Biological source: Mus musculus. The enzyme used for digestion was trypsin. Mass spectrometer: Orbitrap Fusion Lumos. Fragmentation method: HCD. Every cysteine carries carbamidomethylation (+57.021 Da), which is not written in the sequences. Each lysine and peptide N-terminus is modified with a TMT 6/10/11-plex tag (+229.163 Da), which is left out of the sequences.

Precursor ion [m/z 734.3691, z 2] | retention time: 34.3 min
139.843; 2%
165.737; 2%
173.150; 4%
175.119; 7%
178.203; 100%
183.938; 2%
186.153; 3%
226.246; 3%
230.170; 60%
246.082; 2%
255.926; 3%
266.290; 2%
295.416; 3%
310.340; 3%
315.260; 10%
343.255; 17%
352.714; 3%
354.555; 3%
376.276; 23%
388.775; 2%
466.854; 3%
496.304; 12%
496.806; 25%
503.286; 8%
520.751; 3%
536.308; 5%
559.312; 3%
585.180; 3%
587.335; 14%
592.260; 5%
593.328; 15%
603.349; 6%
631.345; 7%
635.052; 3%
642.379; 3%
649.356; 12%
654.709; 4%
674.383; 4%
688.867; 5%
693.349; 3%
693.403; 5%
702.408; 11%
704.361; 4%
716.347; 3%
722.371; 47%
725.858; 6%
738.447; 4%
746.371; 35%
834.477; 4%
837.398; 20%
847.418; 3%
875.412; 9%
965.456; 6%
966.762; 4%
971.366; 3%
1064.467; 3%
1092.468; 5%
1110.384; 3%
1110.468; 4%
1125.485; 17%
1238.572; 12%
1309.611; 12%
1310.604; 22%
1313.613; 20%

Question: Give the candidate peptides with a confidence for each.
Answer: LCQN[+0.9840]EGCK
Assignment confidence: 99%
Next best: none

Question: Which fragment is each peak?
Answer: y1 +K 376.276, y2 +C 536.308, y3 +G 593.328, y4 +E 722.371, y5 +N[+0.9840] 837.398, y6 +Q 965.456, y7 +C 1125.485, b1 +L 343.255, b2 +C 503.286, b3 +Q 631.345, b4 +N[+0.9840] 746.371, b5 +E 875.412, b7 +GC 1092.468, y4-H2O 704.361, a1 315.260, a3 603.349, a5 847.418, a7 1064.467, p-NH3^2 725.858, cleaved tag 230.170